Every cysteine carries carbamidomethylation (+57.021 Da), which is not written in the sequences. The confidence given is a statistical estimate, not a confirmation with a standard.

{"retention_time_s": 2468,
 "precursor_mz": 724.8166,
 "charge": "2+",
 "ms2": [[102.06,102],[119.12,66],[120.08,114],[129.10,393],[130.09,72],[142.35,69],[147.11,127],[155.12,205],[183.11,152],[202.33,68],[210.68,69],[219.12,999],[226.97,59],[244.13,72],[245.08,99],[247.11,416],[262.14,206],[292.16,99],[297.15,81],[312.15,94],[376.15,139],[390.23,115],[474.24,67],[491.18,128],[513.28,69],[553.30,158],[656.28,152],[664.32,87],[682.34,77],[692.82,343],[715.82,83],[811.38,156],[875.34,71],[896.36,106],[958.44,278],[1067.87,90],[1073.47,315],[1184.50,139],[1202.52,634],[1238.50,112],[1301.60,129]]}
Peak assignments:
  219.12 a_2
  1202.52 y_9
  247.11 b_2
  129.10 y_1-H2O
  692.82 precursor-CH4SO^2
  1073.47 y_8
  958.44 y_7
  262.14 y_2
  553.30 y_4
  811.38 y_6
  183.11 b_2-CH4SO
  376.15 b_3
  1184.50 y_9-H2O
  1301.60 y_10
  491.18 b_4
  147.11 y_1
  390.23 y_3
  120.08 immonium F
  102.06 immonium E
  245.08 int. ED
  292.16 int. YK
  312.15 b_3-CH4SO
  664.32 y_5-H2O
  682.34 y_5
  130.09 y_1-NH3
  244.13 y_2-H2O
Leading candidate: M[Oxidation]VEDFEEYKDK (0.99)
Modifications: oxidation on M1; Molecular formula: C63H93N13O24S; Theoretical neutral mass: 1447.6177 Da; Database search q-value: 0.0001; Stretches of unproven order: none

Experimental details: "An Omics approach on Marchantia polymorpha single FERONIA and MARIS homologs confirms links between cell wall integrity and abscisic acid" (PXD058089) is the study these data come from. The sample originates from Marchantia polymorpha. Proteolytic enzyme: trypsin. Recorded with HCD fragmentation (instrument: Q Exactive Plus).